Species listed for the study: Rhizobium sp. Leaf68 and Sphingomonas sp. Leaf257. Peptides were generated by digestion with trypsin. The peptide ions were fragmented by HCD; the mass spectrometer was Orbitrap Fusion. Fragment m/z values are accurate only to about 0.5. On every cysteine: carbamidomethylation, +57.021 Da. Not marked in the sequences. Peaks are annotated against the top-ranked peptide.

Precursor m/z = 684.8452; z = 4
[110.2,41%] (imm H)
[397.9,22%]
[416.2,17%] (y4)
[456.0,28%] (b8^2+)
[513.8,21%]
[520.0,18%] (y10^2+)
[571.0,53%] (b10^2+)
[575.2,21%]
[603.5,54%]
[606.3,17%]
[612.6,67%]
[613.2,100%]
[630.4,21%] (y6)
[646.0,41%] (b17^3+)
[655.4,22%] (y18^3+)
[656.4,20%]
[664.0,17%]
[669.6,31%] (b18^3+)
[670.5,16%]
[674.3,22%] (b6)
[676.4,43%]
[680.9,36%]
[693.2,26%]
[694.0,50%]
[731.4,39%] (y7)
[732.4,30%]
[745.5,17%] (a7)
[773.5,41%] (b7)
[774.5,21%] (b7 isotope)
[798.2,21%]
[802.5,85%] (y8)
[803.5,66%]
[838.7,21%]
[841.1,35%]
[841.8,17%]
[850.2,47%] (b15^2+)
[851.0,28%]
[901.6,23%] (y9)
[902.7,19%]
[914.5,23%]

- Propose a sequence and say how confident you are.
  {"DGRVVFVHDDM[Oxidation]NPAEHVATTLAAVR": "probable"}

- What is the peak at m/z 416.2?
  The ion y4 accounts for m/z 416.2: the last 4 residues (AAVR), charge 1+.

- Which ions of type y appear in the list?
  y4, y6, y7, y8, y9, y10 and y18.